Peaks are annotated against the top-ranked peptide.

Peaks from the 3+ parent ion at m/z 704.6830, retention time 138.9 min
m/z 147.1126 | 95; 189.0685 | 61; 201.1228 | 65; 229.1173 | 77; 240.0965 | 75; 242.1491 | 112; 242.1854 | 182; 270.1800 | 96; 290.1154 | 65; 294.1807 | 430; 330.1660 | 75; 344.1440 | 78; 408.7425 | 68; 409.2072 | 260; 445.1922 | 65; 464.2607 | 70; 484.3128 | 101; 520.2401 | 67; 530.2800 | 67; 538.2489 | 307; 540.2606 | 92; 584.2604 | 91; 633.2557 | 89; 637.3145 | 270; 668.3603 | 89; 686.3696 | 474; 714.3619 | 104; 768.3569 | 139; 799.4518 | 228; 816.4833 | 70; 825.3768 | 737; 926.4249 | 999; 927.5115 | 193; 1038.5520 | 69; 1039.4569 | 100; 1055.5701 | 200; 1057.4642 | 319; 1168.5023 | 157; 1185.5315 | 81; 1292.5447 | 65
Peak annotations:
147.1126	y1 +K
294.1807	y2 +F
409.2072	y3 +D
538.2489	y4 +E
637.3145	y5 +V
768.3569	y6 +M
825.3768	y7 +G
926.4249	y8 +T
1057.4642	y9 +M
1185.5315	y10 +Q
242.1854	b2 +LK
484.3128	b4 +LE
686.3696	b6 +SD
799.4518	b7 +L
927.5115	b8 +Q
464.2607	b8²⁺
1055.5701	b9 +Q
520.2401	y4-H2O
1039.4569	y9-H2O
1168.5023	y10-NH3
584.2604	y10-H2O²⁺
668.3603	b6-H2O
1038.5520	b9-NH3
189.0685	int. GM
201.1228	int. DL-CO
229.1173	int. DL
242.1491	int. LQ
290.1154	int. MTG
330.1660	int. LES
344.1440	int. VED
445.1922	int. LESD
Match: LKLESDLQQMTGMVEDFK, 99%
PTMs: none | Chemical formula: C91H150N22O31S2 | Theoretical neutral mass: 2111.0279 Da | Bond coverage: 14 of 17 | Protein's organism: Sparus aurata

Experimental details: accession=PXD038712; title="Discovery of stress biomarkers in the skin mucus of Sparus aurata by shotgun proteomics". The sample originates from Sparus aurata. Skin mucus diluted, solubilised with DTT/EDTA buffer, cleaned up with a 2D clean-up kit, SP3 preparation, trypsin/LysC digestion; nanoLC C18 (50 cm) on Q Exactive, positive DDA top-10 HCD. Experimental condition: material: skin mucus; treatment: hypoxia. The peptides come from proteins digested with trypsin. MS used: Q Exactive.